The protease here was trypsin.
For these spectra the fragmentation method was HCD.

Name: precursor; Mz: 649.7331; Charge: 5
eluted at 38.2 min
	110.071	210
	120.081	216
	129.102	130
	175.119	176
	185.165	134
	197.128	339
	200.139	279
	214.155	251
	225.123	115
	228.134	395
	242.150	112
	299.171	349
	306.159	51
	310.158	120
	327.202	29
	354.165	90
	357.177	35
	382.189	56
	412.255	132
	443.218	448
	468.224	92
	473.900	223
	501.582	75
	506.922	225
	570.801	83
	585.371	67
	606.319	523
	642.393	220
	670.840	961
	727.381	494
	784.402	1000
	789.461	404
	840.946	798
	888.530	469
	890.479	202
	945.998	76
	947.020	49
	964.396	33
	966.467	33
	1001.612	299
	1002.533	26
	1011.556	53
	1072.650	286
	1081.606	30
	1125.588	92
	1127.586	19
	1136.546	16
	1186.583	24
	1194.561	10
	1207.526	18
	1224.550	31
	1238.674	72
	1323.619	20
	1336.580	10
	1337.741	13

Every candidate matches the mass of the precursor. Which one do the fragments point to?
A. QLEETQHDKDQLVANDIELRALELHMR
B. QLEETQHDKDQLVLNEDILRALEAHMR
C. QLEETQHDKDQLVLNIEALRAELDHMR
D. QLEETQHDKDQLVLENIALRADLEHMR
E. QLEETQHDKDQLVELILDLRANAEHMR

Answer: C, QLEETQHDKDQLVLNIEALRAELDHMR. Matches (b and y ions) = 8 for A, 10 for B, 13 for C, 11 for D and 8 for E.

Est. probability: 99%
Fragment matches:
  110.071 imm(H)
  175.119 y1
  200.139 int LN-28
  214.155 a2
  225.123 b2-17
  228.134 int LN
  242.150 b2
  306.159 y2
  327.202 int VLN
  354.165 b3-17
  357.177 int DQL
  443.218 y3
  570.801 y9^2
  606.319 y10^2
  670.840 y11^2
  727.381 y12^2
  784.402 y13^2
  840.946 y14^2
  890.479 y15^2
  947.020 y16^2
  964.396 b8-17
  1002.533 y17-17^2
  1207.526 b10-17
  1224.550 b10